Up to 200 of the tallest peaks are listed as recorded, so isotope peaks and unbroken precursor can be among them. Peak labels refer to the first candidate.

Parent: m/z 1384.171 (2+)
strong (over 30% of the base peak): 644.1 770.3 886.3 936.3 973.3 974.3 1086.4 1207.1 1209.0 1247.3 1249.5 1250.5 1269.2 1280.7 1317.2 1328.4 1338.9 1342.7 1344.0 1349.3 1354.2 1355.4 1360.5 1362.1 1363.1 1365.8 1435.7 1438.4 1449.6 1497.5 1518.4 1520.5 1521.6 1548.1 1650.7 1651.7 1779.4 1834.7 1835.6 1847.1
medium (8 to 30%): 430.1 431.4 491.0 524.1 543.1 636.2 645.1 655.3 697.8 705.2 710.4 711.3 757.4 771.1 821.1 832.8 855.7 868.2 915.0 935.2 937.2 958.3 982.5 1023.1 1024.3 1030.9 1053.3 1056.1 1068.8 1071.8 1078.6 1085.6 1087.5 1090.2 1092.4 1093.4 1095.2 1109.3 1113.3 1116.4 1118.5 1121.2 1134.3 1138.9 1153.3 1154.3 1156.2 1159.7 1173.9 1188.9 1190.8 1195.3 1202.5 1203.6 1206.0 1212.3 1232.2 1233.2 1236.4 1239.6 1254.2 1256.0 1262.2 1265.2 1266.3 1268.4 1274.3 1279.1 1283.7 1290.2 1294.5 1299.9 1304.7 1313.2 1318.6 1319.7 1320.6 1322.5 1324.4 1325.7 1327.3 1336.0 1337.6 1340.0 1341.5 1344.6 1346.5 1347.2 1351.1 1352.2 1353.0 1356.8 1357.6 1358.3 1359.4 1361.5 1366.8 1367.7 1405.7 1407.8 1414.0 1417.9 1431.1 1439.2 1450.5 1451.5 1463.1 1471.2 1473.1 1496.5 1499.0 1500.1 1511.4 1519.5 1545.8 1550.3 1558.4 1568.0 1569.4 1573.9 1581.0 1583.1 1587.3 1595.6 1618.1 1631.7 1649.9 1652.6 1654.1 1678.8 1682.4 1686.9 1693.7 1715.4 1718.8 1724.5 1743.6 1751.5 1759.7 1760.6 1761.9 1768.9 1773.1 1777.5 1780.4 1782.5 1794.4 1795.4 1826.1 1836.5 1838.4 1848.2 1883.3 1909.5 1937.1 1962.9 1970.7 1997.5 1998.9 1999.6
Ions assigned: 430.1 = y4 | 543.1 = y5 +L | 644.1 = y6 +T | 757.4 = y7 +L | 886.3 = y8 +E | 973.3 = y9 +S | 1086.4 = y10 +L | 1249.5 = y11 +Y | 1449.6 = y13 +AE | 1520.5 = y14 +A | 1834.7 = y17 +GQE | 1279.1 = y23^2 | 655.3 = b6 | 770.3 = b7 +D | 1247.3 = b11 | 1518.4 = b14 +AAE | 1631.7 = y15-H2O | 1759.7 = y16-H2O | 645.1 = y6 isotope | 771.1 = b7 isotope | 974.3 = y9 isotope | 1087.5 = y10 isotope | 1450.5 = y13 isotope | 1519.5 = b14 isotope | 1521.6 = y14 isotope | 1760.6 = y16-H2O isotope | 1835.6 = y17 isotope
Hits:
1. IPSLDEDYGQEAAEYLSELTLGTPR - 98%
PTMs: none; Elemental formula: C121H187N29O45; Intensity explained: 19%; Backbone bonds with an ion: 14 of 24; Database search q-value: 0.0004; Precursor neutral mass: 2766.327 Da

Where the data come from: Proteins were cut into peptides with trypsin. Fragmented by CID. Fragment tolerance: 0.5 m/z.